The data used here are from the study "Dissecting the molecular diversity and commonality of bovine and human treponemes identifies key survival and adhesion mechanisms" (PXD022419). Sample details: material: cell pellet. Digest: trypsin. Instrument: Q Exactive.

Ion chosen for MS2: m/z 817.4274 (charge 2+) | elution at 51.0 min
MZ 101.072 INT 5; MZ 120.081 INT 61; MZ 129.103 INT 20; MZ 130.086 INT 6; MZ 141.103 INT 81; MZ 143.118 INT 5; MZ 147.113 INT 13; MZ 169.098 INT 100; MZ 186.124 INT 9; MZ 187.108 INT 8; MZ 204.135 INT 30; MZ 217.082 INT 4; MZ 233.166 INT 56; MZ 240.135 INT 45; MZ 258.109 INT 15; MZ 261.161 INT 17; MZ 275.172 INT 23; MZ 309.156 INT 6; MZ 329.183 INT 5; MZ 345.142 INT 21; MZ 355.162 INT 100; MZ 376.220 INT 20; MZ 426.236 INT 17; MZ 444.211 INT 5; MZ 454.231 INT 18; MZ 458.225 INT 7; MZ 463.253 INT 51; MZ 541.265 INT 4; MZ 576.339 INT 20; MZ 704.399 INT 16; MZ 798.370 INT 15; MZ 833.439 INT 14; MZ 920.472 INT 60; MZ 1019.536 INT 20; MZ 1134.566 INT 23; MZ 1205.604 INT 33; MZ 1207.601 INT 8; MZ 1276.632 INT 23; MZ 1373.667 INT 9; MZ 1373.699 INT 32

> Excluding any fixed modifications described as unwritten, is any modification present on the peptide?
No reportable modification.

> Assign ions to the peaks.
y1 (147.113); y2 (204.135); y3 (275.172); y4 (376.220); y5 (463.253); y6 (576.339); y7 (704.399); y8 (833.439); y9 (920.472); y10 (1019.536); y11 (1134.566); y12 (1205.604); y13 (1276.632); y14 (1373.699); b2 (261.161); y1-H2O (129.103); y1-NH3 (130.086); y2-H2O (186.124); y2-NH3 (187.108); a2 (233.166); internal PA-CO (141.103); internal PA (169.098); internal SE (217.082); internal PAA (240.135); internal EQ (258.109); internal QIS (329.183); internal SEQ (345.142); internal PAAD (355.162); internal VSEQ (444.211); internal PAADV (454.231); internal SEQI (458.225); internal PAADVS (541.265); immonium Q (101.072); immonium F (120.081)

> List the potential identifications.
IFPAADVSEQISTAGK
How sure: 99%

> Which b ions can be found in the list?
b2.

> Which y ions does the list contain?
y1, y2, y3, y4, y5, y6, y7, y8, y9, y10, y11, y12, y13 and y14.

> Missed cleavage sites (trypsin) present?
None present.